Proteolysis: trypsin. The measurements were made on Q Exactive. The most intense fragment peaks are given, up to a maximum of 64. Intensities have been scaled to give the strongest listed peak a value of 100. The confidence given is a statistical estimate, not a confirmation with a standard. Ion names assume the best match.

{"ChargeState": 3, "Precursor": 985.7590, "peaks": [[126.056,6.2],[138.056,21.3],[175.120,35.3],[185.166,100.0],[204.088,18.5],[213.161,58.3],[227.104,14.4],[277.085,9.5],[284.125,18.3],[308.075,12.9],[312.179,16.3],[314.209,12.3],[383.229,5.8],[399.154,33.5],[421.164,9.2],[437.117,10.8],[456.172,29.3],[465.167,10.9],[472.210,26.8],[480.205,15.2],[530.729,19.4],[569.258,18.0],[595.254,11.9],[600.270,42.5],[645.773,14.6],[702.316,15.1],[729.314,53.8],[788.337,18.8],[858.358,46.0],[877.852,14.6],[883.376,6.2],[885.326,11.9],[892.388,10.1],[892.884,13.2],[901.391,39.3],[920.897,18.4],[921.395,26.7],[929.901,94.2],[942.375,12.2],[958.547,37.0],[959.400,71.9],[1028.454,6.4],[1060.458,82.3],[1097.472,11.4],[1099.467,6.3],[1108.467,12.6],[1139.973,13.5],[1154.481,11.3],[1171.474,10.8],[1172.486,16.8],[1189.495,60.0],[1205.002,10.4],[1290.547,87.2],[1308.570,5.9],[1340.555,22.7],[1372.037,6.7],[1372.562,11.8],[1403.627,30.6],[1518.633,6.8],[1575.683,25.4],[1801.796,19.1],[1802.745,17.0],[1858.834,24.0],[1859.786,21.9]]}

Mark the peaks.
185.166 a2, 929.901 y16²⁺, 1290.547 y10, 1060.458 y8, 959.400 y7, 1189.495 y9, 213.161 b2, 729.314 y5, 858.358 y6, 600.270 y4, 901.391 y15²⁺, 175.120 y1, 399.154 internal PEGD, 1403.627 y11, 472.210 y3, 921.395 y16-NH3²⁺, 1575.683 y13, 530.729 y8²⁺, 1801.796 y15, 788.337 y13²⁺, 920.897 y16-H2O²⁺, 284.125 internal GPE, 312.179 y2, 480.205 y7²⁺, 702.316 y11²⁺, 645.773 y10²⁺, 227.104 internal PE, 1139.973 y19²⁺, 892.884 y15-NH3²⁺, 308.075 internal C[+57.0215]M[+15.9949], 314.209 b3, 942.375 y7-NH3, 595.254 y9²⁺, 1097.472 b9, 1154.481 b10, 465.167 internal TSM[+15.9949]E, 437.117 internal M[+15.9949]EC[+57.0215], 1171.474 y9-H2O, 892.388 y15-H2O²⁺, 277.085 internal M[+15.9949]E, 421.164 y6-NH3²⁺, 383.229 b4-H2O

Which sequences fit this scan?
IVTSM[+15.9949]EC[+57.0215]M[+15.9949]IGPEGDLTETTEEQC[+57.0215]HR
How sure: 99%
Not ruled out: none